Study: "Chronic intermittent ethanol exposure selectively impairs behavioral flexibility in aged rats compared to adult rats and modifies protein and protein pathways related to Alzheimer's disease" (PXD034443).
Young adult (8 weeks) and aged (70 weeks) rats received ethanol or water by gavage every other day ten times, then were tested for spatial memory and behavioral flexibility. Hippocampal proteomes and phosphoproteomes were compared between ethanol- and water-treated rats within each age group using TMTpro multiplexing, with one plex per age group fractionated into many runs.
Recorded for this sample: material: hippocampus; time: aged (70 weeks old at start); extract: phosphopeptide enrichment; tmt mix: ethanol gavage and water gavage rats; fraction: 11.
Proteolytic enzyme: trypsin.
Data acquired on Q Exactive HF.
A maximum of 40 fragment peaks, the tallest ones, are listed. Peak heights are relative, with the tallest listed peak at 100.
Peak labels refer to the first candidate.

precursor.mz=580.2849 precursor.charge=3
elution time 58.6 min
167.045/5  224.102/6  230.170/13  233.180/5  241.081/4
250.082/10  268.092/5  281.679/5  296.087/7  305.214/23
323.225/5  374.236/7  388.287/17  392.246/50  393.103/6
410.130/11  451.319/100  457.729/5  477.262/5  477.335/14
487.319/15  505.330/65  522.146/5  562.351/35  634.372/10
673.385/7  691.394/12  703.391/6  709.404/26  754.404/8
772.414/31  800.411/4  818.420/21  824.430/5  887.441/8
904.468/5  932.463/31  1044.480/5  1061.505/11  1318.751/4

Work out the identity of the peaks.
y1 (451.319), y3 (709.404), b1 (392.246), b2 (505.330), b3 (634.372), y2-H2O (562.351), y2-H2O 2+ (281.679), y3-H2O (691.394), b2-H2O (487.319), b4-H3PO4 (703.391), b5-H3PO4 (818.420), b6-H3PO4 (932.463), b7-H3PO4 (1061.505), a2 (477.335), int. LES[Phospho] (410.130), intact tag (305.214)

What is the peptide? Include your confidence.
[TMTpro]-SLES[Phospho]DNEEK[TMTpro], 0.99

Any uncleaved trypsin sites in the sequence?
No, none.

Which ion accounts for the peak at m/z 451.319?
The peak at m/z 451.319 is y1: the last residue (K), charge 1+.

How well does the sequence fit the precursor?
Calculation gives m/z 580.2846, hence an error of +0.5 ppm.

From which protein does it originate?
Neural cell adhesion molecule L1 (L1cam, Q05695), residues 1180 to 1188.